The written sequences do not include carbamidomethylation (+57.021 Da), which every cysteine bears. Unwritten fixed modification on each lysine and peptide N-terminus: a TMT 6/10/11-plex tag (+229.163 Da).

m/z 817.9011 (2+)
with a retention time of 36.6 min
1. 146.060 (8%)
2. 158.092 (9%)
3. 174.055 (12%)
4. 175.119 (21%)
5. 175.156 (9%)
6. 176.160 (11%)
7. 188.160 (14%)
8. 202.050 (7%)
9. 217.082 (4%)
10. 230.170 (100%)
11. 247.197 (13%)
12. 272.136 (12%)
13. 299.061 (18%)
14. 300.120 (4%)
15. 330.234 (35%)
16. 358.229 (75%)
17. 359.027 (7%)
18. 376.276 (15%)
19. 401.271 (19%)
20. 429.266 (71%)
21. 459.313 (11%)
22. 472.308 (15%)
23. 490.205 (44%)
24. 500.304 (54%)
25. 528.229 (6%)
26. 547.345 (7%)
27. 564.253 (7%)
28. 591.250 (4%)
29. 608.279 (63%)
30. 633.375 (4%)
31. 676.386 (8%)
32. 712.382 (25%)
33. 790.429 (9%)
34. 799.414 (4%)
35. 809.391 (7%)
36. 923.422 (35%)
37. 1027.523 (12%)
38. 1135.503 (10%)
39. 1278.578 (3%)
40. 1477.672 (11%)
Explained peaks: y1 (175.119), y4 (608.279), y7 (923.422), y9 (1135.503), b1 (358.229), b2 (429.266), b3 (500.304), b5 (712.382), b6 (799.414), b8 (1027.523), y1-NH3 (158.092), y2-NH3 (272.136), y3-NH3 (490.205), y4-NH3 (591.250), a1 (330.234), a2 (401.271), a3 (472.308), parent-NH3²⁺ (809.391), internal DT (217.082), internal PDS (300.120), internal PDSLD (528.229), cleaved tag (230.170)
Peptide call: QAAPDSLDTW[+31.9898]NR, probability 0.90
Formula: C66[13C]4H108N19[15N]O25 | Monoisotopic mass: 1633.7899 Da | Bond coverage: 7 of 11 | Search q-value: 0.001 | Protein: Protein prune homolog 2 (Prune2, Q52KR3) | Protein positions: 1102-1113 | Species: Mus musculus

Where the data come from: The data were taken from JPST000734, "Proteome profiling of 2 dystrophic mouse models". The sample analysed here came from Mus musculus. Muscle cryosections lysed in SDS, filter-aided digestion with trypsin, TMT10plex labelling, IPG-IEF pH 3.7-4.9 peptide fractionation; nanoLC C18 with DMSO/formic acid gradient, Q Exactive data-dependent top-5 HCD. Sample conditions: strain: C57BL/6 background; material: tibialis anterior muscle; health: mixed: healthy and Duchenne muscular dystrophy models; time: 16 weeks of age; multiplexed genotypes: wild type, mdx, mdx52 (3 mice each); fraction: IEF fraction 24. Protease: trypsin. MS/MS on Q Exactive, fragmentation by HCD.